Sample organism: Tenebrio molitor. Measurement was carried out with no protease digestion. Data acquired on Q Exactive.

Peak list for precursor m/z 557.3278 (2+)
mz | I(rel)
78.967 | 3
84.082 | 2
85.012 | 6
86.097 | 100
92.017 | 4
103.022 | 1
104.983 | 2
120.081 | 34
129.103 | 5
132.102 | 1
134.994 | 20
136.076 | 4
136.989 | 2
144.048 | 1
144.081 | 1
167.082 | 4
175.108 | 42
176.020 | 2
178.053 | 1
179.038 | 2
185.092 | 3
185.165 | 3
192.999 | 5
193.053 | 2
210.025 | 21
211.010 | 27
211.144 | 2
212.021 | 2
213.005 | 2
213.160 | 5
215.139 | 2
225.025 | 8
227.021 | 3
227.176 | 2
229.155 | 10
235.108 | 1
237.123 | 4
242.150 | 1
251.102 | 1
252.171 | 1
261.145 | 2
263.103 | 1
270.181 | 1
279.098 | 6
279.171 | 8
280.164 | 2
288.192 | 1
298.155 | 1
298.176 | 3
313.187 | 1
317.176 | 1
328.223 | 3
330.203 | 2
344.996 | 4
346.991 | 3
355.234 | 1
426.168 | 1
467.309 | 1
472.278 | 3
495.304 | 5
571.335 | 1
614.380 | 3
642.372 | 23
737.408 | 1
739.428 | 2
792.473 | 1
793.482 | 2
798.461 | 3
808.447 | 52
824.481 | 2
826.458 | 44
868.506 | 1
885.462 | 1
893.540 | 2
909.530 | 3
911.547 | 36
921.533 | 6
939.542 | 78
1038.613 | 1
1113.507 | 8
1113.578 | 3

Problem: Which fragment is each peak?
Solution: 175.108 -> y2 +VG | 288.192 -> y3 +I | 472.278 -> y5 +PS | 495.304 -> b5 | 642.372 -> b6 +F | 739.428 -> b7 +P | 826.458 -> b8 +S | 939.542 -> b9 +I | 1038.613 -> b10 +V | 270.181 -> y3-H2O | 808.447 -> b8-H2O | 921.533 -> b9-H2O | 467.309 -> a5 | 614.380 -> a6 | 798.461 -> a8 | 911.547 -> a9 | 167.082 -> int PS-H2O | 185.092 -> int PS | 185.165 -> int IV-CO | 213.160 -> int IV | 280.164 -> int PSI-H2O | 298.176 -> int PSI | 571.335 -> int PRAVF | 86.097 -> imm(L/I) | 120.081 -> imm(F)

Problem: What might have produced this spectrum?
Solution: APRAVFPSIVG
Est. probability: 0.99

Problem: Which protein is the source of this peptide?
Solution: Intraflagellar transport protein 56 (GEV33_011209, A0A8J6HBF3), residues 27 to 37 (shared; other genes: 1).

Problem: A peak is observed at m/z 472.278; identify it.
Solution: At m/z 472.278 the ion is y5, which denotes the last 5 residues (PSIVG), charge 1+.